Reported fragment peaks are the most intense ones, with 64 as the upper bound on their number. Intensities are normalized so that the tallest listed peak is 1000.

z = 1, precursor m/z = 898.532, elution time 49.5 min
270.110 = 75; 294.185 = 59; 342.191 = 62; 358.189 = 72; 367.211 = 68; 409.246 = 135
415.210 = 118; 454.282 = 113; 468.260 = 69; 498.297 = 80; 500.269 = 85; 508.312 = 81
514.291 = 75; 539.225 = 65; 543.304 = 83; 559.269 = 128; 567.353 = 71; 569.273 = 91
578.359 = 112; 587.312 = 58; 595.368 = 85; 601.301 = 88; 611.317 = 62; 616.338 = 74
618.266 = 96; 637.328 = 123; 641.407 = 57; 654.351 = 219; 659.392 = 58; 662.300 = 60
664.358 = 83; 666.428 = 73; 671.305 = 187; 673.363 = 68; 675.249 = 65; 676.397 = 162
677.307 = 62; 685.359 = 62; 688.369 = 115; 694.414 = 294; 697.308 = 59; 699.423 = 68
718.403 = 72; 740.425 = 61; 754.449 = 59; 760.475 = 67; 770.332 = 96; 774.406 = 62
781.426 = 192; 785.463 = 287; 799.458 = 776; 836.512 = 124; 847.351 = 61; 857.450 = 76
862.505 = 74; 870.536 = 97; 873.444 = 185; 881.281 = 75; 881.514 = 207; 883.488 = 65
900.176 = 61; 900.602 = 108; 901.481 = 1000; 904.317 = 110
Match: VPPLTSVSV - firm
Chemical formula: C41H71N9O13
Monoisotopic mass: 897.5171 Da
Bond coverage: 6 of 8
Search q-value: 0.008
Protein's organism: Homo sapiens
Precursor neutral mass: 897.525 Da
Order not shown by the fragments: L4-T5
Fragment annotation: 799.458 y8, 694.414 b7, 881.514 prec-NH3, 781.426 b8, 676.397 b7-H2O, 409.246 int(PPLT), 595.368 b6, 508.312 b5, 498.297 int(PLTSV), 666.428 a7, 567.353 a6, 294.185 b3

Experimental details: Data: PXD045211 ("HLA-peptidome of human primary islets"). The sample under study is from Homo sapiens. The study asks how interferon-alpha changes the HLA class I peptide repertoire presented by pancreatic beta cells, relevant to type 1 diabetes. This dataset holds the validation arm: HLA-I-bound peptides eluted from untreated primary human islet preparations from two non-diabetic donors, each injected twice. No digest: the peptides were measured without adding a protease. Mass spectrometer used: timsTOF SCP.